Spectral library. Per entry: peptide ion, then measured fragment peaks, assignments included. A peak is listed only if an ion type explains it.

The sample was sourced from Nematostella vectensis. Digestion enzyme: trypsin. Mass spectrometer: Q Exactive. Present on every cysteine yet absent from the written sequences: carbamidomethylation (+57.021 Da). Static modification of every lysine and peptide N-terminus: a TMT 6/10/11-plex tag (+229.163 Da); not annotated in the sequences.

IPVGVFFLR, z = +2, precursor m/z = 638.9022
-----
112.087, 2 Imm-R-NH3
120.080, 29 Imm-F
158.092, 3 y1-NH3
169.133, 5 internal PV-CO
175.118, 23 y1
197.127, 3 internal PV
230.169, 100 tag ion
254.149, 5 internal PVG
267.148, 2 internal FF-CO
271.175, 6 y2-NH3
288.201, 2 y2
295.142, 2 internal FF
304.164, 2 internal GVF
315.257, 44 a1
343.252, 42 b1
353.216, 6 internal PVGV
418.243, 3 y3-NH3
435.268, 2 y3
440.306, 1 b2
451.232, 2 internal GVFF
500.284, 4 internal PVGVF
539.372, 2 b3
565.309, 2 y4-NH3
582.336, 2 y4
596.393, 7 b4
647.351, 5 internal PVGVFF
667.467, 2 a5
695.461, 11 b5
738.426, 7 y6
814.533, 1 a6
837.491, 4 y7
842.529, 9 b6
917.519, 6 y8-NH3
934.545, 89 y8
961.600, 1 a7
989.597, 4 b7
-----
Conf.: secure

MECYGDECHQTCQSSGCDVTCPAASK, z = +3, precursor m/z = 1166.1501
-----
101.071, 5 Imm-Q
110.071, 53 Imm-H
133.042, 10 Imm-C(cam)
230.169, 51 tag ion
262.085, 5 internal TC
266.123, 8 internal HQ
289.094, 5 internal CQ
298.094, 4 internal CH
329.126, 3 internal CPA
333.213, 5 a1
351.719, 2 y5++
361.209, 12 b1
372.131, 3 internal QTC-H2O
376.274, 26 y1
390.142, 3 internal QTC
462.256, 4 a2
463.305, 40 y2
490.251, 17 b2
534.342, 29 y3
605.378, 11 y4
622.287, 4 a3
650.280, 11 b3
702.430, 100 y5
785.348, 4 a4
813.342, 9 b4
862.461, 37 y6
870.364, 7 b5
963.507, 40 y7
985.390, 45 b6
1062.576, 15 y8
1086.435, 6 a7
1114.432, 20 b7
1177.603, 9 y9
1246.469, 8 a8
1274.463, 30 b8
1337.628, 4 y10
1383.526, 20 a9
1394.650, 10 y11
1411.520, 33 b9
1481.682, 10 y12
1511.583, 10 a10
1521.562, 3 b10-H2O
1539.578, 40 b10
1568.720, 9 y13
1612.634, 2 a11
1622.618, 7 b11-H2O
1640.621, 16 b11
1679.734, 3 y14-NH3
1772.657, 4 a12
1782.651, 5 b12-H2O
1800.652, 10 b12
1910.690, 2 b13-H2O
1997.732, 7 b14-H2O
2015.734, 5 b14
2084.754, 3 b15-H2O
2159.803, 4 b16
2417.834, 10 b18-NH3
2434.851, 17 b18
2533.917, 5 b19
2616.948, 3 b20-H2O
2634.953, 3 b20
-----
Conf.: secure